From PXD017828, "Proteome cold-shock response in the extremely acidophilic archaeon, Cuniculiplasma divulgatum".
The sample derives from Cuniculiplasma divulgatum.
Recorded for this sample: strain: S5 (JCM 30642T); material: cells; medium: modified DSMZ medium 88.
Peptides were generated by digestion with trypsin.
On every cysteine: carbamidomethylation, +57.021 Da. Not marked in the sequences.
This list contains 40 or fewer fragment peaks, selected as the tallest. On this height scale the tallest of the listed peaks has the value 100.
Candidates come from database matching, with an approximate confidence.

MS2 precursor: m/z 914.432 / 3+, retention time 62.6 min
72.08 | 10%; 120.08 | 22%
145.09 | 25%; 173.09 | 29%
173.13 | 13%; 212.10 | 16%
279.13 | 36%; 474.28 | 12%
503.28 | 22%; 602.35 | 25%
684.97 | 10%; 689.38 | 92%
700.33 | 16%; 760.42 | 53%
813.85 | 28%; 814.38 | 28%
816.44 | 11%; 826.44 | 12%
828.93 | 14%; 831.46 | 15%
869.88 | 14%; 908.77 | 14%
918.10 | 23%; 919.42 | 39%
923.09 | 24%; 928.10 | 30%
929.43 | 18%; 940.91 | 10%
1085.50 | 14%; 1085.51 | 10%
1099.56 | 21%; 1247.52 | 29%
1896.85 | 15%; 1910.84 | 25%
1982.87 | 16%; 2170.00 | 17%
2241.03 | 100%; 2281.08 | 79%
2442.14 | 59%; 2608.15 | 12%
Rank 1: ATGASIASSVDELSPSDLGNAASVEQVK, carrying a calcium ion in place of two protons (+37.947 Da) at an undetermined site [40%]
What each peak is: {"y4": 503.28, "y5": 602.35, "y6": 689.38, "y7": 760.42, "y8": 831.46, "y18": 1896.85, "y21": 2170.00, "y21(2+)": 1085.50, "y22": 2241.03, "b20": 1910.84}